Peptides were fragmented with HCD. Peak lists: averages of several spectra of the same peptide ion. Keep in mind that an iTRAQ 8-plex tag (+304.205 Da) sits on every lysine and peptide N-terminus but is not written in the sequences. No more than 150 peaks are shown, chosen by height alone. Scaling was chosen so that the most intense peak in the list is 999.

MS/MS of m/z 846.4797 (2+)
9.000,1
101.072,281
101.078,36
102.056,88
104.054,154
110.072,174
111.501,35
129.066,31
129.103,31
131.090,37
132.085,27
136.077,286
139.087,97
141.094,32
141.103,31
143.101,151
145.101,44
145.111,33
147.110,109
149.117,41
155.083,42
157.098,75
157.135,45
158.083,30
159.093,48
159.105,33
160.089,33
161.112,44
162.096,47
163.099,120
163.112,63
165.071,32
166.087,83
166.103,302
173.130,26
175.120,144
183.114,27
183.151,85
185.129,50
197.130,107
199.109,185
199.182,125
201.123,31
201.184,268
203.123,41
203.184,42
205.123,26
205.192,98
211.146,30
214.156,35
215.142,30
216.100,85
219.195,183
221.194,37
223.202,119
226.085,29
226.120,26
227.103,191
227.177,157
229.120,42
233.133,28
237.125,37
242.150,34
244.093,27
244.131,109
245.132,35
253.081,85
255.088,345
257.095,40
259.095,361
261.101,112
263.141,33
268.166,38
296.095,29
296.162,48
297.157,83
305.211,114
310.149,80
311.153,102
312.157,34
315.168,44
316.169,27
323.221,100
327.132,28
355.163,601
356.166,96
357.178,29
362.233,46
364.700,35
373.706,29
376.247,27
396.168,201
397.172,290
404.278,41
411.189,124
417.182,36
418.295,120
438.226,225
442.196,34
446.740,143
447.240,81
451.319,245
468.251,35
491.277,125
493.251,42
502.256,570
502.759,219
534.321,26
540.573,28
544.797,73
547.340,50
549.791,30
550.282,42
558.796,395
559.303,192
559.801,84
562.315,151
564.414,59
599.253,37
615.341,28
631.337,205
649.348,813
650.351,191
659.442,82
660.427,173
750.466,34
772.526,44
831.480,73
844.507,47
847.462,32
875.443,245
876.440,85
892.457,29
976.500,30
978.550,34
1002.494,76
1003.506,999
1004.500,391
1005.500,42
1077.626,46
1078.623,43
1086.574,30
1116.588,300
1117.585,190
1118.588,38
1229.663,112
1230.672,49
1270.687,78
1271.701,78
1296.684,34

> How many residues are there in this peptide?
Length: 13 residues.

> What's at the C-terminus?
Residue: phenylalanine (F).

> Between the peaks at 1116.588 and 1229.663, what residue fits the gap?
Observed difference: 113.075. Matching residue: leucine or isoleucine (L/I). Residue mass: 113.084.

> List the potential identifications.
GEASPEQILLLAF (confidence 99%)

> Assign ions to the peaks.
101.072: imm. Q
102.056: imm. E
166.087: y_1
237.125: y_2
305.211: whole tag
355.163: PEQ internal
356.166: PEQ internal iso1
362.233: b_1
442.196: SPEQ internal
468.251: PEQI internal
491.277: b_2
534.321: a_3
562.315: b_3
631.337: b_4-H2O
649.348: b_4
650.351: b_4 iso1
875.443: b_6
876.440: b_6 iso1
1003.506: b_7
1004.500: b_7 iso1
1005.500: b_7 iso2
1116.588: b_8
1117.585: b_8 iso1
1118.588: b_8 iso2
1229.663: b_9
1230.672: b_9 iso1

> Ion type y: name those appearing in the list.
y1 and y2.

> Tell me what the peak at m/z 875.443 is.
m/z: 875.443 | Ion: b_6 | Description: the first 6 residues (GEASPE), charge 1+

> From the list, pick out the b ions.
b1, b2, b3, b4, b6, b7, b8 and b9.

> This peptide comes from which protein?
DNA helicase IV (helD, P15038), residues 237 to 249.